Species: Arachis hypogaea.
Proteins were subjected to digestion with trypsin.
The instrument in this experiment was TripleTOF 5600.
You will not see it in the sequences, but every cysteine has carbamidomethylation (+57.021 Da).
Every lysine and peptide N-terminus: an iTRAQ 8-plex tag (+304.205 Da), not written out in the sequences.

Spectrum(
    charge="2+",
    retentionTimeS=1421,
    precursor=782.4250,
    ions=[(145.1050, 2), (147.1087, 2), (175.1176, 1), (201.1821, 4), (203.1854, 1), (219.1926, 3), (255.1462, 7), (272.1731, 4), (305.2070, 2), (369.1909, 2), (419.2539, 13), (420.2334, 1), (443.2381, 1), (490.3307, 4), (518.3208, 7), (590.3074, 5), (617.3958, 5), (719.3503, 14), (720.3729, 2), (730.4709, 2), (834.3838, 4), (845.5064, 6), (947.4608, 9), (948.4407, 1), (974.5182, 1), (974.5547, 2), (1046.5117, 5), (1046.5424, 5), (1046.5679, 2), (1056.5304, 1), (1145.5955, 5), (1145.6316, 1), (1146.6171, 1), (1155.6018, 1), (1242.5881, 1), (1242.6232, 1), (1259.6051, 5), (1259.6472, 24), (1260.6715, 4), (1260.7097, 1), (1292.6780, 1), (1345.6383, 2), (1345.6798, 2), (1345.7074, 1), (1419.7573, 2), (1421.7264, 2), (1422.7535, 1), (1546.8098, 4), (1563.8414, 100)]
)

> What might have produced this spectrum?
NVVLDEFGNPR
Estimated probability: 0.99
Not ruled out: none close

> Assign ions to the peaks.
175.1176: y_1, 272.1731: y_2, 443.2381: y_4, 590.3074: y_5, 719.3503: y_6, 834.3838: y_7, 947.4608: y_8, 1046.5117: y_9, 1145.5955: y_10, 419.2539: b_1, 518.3208: b_2, 617.3958: b_3, 730.4709: b_4, 845.5064: b_5, 974.5547: b_6, 1292.6780: b_9, 255.1462: y_2-NH3, 369.1909: y_3-NH3, 490.3307: a_2, 1563.8414: p

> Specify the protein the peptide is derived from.
RuBisCO large subunit-binding protein subunit alpha (Ahy_A03g016918, A0A445E4X3), residues 154 to 164 (shared; other genes: 1).

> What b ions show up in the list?
b1, b2, b3, b4, b5, b6 and b9.

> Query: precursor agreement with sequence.
m/z (calc) = 782.4253; error = -0.3 ppm.